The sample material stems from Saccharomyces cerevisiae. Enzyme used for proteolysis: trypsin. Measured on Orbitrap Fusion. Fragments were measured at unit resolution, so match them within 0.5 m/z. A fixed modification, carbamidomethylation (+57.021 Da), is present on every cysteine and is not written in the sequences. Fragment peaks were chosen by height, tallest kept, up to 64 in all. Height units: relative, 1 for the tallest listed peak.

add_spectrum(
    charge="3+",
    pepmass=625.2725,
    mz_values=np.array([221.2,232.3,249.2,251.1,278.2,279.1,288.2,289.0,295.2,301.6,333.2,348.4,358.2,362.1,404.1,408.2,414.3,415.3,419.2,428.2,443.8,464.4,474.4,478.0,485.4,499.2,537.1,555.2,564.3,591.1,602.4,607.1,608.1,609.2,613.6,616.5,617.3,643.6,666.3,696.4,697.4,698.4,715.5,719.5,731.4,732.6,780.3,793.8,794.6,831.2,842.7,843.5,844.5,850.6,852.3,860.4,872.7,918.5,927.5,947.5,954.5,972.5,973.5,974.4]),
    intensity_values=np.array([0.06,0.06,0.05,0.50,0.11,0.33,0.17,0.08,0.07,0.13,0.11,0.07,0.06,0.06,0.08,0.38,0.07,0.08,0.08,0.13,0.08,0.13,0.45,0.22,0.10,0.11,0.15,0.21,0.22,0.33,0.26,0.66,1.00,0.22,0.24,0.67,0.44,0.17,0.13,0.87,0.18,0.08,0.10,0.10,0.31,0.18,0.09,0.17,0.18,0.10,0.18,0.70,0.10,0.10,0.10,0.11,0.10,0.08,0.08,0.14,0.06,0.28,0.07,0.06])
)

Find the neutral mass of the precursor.
M = (m/z − 1.00728) × 3 = 1872.796 Da.

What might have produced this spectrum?
TATYNDNM(ox)SEEQWLR
Confidence: 99%

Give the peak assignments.
288.2 y2, 474.4 y3, 602.4 y4, 731.4 y5, 860.4 y6, 947.5 y7, 719.5 y11++, 666.3 b6, 780.3 b7, 927.5 b8, 464.4 b8++, 793.8 b13++, 850.6 b14++, 419.2 b4-H2O, 732.6 y5 isotope

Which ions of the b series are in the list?
b6, b7, b8, b13 and b14.

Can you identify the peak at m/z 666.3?
The peak at m/z 666.3 is the ion b6, which here means the first 6 residues (TATYND), charge 1+.

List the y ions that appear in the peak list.
y2, y3, y4, y5, y6, y7 and y11.

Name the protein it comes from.
Transcription regulatory protein SNF2 (SNF2, P22082), residues 1356 to 1370.